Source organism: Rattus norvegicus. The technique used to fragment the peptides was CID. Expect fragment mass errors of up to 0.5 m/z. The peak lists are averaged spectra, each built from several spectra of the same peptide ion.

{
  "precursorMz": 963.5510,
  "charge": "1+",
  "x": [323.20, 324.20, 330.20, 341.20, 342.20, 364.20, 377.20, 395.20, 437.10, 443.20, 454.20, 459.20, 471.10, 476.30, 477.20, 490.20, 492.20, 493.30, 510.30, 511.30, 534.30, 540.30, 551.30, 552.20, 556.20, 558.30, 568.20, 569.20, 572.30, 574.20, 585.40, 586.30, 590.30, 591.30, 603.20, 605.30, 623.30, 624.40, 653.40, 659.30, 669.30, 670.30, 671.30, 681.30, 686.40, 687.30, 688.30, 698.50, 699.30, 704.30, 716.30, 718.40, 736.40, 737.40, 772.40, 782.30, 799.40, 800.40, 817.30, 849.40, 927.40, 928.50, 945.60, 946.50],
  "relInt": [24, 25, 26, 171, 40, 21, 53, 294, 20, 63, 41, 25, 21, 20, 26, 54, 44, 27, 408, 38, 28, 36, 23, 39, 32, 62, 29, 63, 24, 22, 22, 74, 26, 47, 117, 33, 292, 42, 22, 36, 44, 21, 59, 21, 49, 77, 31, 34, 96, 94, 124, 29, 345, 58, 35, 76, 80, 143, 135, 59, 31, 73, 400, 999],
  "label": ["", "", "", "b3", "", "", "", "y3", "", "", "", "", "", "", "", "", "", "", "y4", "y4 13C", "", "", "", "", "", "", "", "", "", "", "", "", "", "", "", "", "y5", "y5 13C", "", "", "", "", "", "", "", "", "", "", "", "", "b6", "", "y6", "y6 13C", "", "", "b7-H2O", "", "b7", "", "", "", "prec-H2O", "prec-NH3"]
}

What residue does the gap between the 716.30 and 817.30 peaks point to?
A gap of 101.00 fits threonine (T), residue mass 101.05.

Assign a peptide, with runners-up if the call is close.
* NILIDFTK, 99%